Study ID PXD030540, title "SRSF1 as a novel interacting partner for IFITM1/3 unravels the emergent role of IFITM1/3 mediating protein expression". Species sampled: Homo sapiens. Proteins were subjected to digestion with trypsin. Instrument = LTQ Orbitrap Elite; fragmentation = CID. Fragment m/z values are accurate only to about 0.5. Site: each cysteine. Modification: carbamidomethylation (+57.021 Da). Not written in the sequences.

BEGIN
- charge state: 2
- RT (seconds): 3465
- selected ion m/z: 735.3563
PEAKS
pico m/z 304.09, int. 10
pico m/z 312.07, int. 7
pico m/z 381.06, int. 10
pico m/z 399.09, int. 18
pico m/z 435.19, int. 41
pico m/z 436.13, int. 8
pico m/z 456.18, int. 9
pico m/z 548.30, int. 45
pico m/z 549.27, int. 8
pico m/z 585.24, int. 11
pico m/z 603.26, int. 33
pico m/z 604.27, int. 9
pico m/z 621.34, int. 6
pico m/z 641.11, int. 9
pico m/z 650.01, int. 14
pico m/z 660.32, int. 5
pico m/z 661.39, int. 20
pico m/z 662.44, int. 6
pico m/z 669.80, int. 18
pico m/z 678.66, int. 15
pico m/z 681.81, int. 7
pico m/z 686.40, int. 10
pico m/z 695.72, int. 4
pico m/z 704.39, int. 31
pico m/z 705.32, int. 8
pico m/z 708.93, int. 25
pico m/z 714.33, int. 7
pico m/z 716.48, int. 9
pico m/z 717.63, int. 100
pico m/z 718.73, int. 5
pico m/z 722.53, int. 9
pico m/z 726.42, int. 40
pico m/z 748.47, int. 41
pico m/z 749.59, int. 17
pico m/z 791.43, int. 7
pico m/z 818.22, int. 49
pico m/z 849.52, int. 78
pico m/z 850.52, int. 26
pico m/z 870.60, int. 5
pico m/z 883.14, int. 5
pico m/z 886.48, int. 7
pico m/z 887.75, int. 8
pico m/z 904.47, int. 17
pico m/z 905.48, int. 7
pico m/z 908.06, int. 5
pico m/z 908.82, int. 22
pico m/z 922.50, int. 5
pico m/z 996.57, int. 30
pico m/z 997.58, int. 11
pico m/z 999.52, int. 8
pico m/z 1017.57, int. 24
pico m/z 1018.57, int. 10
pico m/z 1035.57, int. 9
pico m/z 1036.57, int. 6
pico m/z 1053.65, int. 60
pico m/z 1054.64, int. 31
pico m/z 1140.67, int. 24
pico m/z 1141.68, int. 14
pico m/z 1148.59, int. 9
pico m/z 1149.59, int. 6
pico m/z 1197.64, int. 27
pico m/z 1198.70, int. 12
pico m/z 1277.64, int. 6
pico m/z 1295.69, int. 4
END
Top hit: SEAM[+15.9949]LAEAHPEIR
P(correct): 55%
Precursor neutral mass: 1468.698 Da
Fragment ions:
y6	722.53
y8	922.50
b4	435.19
b5	548.30
b7	748.47
b10	1053.65
b12	1295.69
y8-H2O	904.47
y9-H2O	1017.57
b12-H2O	1277.64
a8	791.43
y9 or b10-H2O	1035.57
p-H2O²⁺	726.42
b4 M+1	436.13
b5 M+1	549.27
b7 M+1	749.59
y9-H2O M+1	1018.57
b10 M+1	1054.64